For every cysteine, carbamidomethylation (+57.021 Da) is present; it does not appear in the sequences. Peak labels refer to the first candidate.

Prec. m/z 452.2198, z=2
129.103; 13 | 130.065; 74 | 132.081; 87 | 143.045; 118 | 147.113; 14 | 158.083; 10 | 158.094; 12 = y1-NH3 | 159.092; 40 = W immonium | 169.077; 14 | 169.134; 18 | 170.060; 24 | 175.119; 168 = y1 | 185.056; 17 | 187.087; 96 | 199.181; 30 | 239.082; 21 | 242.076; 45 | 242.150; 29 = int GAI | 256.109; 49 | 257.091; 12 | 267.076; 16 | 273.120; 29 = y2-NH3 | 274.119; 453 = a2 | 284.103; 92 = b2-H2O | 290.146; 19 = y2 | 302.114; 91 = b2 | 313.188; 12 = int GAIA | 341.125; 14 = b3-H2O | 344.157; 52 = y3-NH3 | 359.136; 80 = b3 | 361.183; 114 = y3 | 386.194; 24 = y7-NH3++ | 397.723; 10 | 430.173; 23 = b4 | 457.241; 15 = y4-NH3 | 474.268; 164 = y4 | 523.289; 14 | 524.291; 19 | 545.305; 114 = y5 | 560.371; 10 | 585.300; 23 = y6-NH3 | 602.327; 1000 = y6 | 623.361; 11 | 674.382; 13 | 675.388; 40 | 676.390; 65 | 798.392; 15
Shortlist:
1. DWGAIADR - very strong
Molecular formula: C39H58N12O13
Monoisotopic mass: 902.4246 Da
Matched intensity: 75%
Stretches of unproven order: D1-W2

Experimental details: Sampled organism(s): Moorella thermoacetica ATCC 39073. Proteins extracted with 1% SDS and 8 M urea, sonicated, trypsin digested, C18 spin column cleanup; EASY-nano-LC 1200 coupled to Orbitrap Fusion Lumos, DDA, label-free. Recorded for this sample: strain: ATCC 39073. Enzyme used for proteolysis: trypsin. MS instrument: Orbitrap Fusion Lumos | fragmentation: HCD.